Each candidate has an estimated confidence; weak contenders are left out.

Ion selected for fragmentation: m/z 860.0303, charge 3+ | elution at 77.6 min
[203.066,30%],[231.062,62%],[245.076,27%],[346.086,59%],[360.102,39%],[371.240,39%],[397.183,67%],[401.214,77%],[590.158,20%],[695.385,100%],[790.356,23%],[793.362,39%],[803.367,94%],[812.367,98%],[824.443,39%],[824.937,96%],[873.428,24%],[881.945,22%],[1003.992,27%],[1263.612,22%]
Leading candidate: DDDEDENPDEQEKLLPKS[Phospho]PER - probable, 90%
Modifications: phosphorylation on S18; Molecular formula: C102H161N28O48P; Monoisotopic mass: 2577.0756 Da; Precursor mass error: -2.5 ppm; Bond coverage: 6 of 20; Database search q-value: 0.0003; Taxon: Caenorhabditis elegans; Precursor neutral mass: 2577.069 Da; Residues whose order the peaks leave open: E4-D5, E6-N7, P8-L15, P16-S18, P19-R21
Marked peaks: a2 at 203.07; b2 at 231.06; int DE at 245.08; b3 at 346.09; int DDE at 360.10; y6++ at 397.18; y3 at 401.21; b5 at 590.16; y6-H3PO4 at 695.39; y6 at 793.36; y14-H3PO4++ at 824.44; y14++ at 873.43

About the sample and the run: The sample was prepared from Caenorhabditis elegans. Recorded for this sample: material: whole animals, neuronal proteins labelled by TurboID; genotype: pan-neuronal pkc-1(A160E) gain of function; pan-neuronal TurboID; time: young adult; extract: streptavidin-enriched proteins, phosphopeptides. The digest was prepared with trypsin. Fragmentation was carried out by HCD, with Q Exactive HF as the instrument.